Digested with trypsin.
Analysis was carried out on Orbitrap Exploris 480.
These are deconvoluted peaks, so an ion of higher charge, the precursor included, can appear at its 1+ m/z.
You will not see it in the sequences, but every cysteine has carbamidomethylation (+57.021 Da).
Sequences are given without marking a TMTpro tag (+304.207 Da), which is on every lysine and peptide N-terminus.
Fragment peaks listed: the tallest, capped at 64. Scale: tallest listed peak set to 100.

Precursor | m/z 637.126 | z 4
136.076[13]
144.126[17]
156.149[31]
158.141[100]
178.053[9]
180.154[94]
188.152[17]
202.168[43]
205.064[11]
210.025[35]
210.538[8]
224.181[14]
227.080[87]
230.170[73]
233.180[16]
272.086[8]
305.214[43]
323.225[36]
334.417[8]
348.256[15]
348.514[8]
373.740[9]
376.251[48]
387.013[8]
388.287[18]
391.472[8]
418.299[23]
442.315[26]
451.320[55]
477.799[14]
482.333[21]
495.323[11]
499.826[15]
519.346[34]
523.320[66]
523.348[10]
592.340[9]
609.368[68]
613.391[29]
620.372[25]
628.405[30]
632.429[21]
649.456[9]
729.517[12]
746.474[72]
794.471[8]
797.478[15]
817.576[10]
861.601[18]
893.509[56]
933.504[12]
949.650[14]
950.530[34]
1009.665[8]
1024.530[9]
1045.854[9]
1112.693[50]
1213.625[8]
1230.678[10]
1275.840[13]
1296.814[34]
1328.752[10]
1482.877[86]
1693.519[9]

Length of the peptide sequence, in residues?
It has 15 residues.

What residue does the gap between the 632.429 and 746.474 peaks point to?
Delta = 114.045; match: asparagine (N) (residue mass 114.043).

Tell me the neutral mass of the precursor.
(m/z − 1.00728) × 4 = 2544.475 Da.

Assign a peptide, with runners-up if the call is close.
ITLNM(ox)GLGEAINDKK
Estimated probability: 0.99

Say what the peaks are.
305.214 [intact tag]; 418.299 [b1]; 442.315 [y2^2]; 451.320 [y1]; 499.826 [y3^2]; 519.346 [b2]; 613.391 [y5^2]; 632.429 [b3]; 746.474 [b4]; 893.509 [b5]; 933.504 [b6-17]; 950.530 [b6]; 1112.693 [y4]; 1296.814 [y6]; 1482.877 [y8]

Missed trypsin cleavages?
The chain stayed uncut after K14, which makes 1.

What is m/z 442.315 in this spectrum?
The peak at m/z 442.315 is assigned to y2^2, which represents the last 2 residues (KK), charge 2+.

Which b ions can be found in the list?
b1, b2, b3, b4, b5 and b6.